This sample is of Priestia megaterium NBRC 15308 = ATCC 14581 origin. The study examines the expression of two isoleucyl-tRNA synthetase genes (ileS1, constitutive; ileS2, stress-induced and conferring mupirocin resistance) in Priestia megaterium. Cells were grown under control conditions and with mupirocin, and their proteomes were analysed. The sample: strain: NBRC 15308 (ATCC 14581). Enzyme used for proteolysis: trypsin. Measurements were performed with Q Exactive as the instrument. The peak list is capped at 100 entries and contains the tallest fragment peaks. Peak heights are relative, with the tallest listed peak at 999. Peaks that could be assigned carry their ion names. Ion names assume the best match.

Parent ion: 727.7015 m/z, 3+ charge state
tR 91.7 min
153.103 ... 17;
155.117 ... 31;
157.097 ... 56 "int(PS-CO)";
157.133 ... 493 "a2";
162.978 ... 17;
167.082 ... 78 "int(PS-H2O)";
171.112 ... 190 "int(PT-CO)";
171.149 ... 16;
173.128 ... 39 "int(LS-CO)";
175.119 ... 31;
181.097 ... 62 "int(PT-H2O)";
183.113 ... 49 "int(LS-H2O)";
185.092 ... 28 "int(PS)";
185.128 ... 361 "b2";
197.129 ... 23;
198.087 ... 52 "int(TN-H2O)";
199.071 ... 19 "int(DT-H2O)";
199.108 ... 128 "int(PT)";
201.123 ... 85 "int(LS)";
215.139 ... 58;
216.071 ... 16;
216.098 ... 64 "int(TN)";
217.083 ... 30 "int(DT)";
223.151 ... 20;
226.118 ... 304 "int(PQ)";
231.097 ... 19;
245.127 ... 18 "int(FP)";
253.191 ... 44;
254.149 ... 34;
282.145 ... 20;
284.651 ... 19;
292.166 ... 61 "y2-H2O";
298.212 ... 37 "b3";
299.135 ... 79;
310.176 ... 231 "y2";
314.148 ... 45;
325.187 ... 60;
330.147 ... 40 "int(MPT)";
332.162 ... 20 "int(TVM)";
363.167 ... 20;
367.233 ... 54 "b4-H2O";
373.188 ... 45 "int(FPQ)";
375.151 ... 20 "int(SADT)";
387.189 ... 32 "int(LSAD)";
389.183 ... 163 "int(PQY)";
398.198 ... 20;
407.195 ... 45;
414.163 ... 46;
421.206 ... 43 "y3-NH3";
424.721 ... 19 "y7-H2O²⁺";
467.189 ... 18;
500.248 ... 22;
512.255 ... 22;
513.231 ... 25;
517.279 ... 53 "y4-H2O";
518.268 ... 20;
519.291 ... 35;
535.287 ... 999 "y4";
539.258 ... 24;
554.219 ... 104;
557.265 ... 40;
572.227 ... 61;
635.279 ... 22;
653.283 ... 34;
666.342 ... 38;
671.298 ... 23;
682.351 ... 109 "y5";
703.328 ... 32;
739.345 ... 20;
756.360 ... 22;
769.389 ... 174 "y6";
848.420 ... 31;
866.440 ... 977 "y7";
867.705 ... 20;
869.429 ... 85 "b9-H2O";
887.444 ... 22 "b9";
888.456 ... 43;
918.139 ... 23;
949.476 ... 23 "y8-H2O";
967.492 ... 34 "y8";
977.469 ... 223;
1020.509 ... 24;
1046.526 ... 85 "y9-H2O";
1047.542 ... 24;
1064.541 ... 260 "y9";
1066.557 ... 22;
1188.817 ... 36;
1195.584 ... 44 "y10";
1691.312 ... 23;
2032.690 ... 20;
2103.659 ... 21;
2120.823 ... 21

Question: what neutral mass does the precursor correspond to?
2180.083 Da, where the mass equals 3 times (m/z − 1.00728).

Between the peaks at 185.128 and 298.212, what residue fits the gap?
With a residue mass of 113.084, leucine or isoleucine (L/I) matches the gap of 113.084.

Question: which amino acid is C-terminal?
Lysine, K.

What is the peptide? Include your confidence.
ALLSADTNTVMPTPSFPQYK, probability 99%

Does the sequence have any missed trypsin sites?
No, none.

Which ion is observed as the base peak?
For m/z 535.287, the assignment is y4: the last 4 residues (PQYK), charge 1+.

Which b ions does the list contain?
b2, b3 and b9.

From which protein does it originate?
Histidinol-phosphate aminotransferase (hisC, A0A0B6A6A0), residues 100 to 119.